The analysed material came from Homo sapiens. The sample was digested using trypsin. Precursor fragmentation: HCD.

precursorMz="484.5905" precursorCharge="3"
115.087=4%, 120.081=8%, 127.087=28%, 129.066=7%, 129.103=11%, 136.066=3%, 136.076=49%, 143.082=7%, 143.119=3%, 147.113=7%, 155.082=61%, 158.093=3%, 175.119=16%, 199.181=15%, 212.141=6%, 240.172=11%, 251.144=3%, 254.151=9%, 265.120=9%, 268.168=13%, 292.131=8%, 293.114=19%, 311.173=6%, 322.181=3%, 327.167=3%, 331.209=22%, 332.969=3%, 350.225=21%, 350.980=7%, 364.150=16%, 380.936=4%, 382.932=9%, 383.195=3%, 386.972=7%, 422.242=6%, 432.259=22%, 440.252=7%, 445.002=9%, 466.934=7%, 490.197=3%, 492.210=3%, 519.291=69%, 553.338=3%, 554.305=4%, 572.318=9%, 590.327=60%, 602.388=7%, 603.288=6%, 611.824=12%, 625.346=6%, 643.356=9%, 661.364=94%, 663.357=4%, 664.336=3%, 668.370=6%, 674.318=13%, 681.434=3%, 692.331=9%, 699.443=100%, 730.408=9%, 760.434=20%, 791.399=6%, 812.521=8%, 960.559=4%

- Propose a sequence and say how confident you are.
  GAYEASLVAASTGVR
How sure: very strong, 99%

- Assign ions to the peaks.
  int AA-CO	115.087
b2	129.066
imm(Y)	136.076
int AA	143.082
y1-NH3	158.093
y1	175.119
y5-H2O++	251.144
int YE-CO	265.120
b3	292.131
int YE	293.114
y7-H2O++	322.181
y3	331.209
int AYE	364.150
y4	432.259
b5	492.210
y5	519.291
y6-H2O	572.318
y6	590.327
y7-H2O	643.356
y7	661.364
a7	664.336
b7-H2O	674.318
b7	692.331
y8	760.434
b8	791.399
y10	960.559

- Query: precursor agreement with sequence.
  The calculated m/z is 484.5878, so the error is +5.5 ppm.

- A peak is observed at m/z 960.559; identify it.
  The ion y10 gives the peak at m/z 960.559; it corresponds to the last 10 residues (SLVAASTGVR), charge 1+.

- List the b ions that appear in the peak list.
  b2, b3, b5, b7 and b8.